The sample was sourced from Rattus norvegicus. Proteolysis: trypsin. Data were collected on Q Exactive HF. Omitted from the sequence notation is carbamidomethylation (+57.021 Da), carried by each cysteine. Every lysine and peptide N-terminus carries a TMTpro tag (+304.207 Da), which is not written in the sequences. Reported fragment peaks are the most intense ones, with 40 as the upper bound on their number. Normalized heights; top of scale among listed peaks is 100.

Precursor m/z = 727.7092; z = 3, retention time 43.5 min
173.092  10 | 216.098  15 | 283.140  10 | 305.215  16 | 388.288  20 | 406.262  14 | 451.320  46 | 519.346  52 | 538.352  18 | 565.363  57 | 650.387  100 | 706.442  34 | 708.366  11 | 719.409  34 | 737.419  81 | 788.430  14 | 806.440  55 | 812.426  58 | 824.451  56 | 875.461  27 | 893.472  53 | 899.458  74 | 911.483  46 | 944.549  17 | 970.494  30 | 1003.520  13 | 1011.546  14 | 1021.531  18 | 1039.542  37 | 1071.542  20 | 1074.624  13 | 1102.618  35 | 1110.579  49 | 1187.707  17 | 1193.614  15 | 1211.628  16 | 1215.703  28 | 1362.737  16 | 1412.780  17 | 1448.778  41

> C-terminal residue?
K (lysine).

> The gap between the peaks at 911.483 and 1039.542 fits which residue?
The gap is 128.059, which matches glutamine (Q), residue mass 128.059.

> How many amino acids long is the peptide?
Peptide length = 15 residues.

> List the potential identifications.
TLMSSSQATASSCNK [99%]

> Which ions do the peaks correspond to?
y1 (451.320), y2 (565.363), y4 (812.426), y5 (899.458), y6 (970.494), y7 (1071.542), b1 (406.262), b2 (519.346), b3 (650.387), b4 (737.419), b5 (824.451), b6 (911.483), b7 (1039.542), b8 (1110.579), b9 (1211.628), y3-NH3 (708.366), b4-H2O (719.409), b5-H2O (806.440), b6-H2O (893.472), b7-H2O (1021.531), b9-H2O (1193.614), a7 (1011.546), int(AT) (173.092), int(SQ) (216.098), cleaved tag (305.215)

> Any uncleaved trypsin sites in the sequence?
No missed sites.

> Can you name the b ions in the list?
b1, b2, b3, b4, b5, b6, b7, b8 and b9.

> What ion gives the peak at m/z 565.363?
The ion y2 gives the peak at m/z 565.363; it corresponds to the last 2 residues (NK), charge 1+.

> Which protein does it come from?
Ecm29 proteasome adaptor and scaffold (Ecpas, A0A8I6A123), residues 671 to 685 (other genes whose proteins hold it: 1).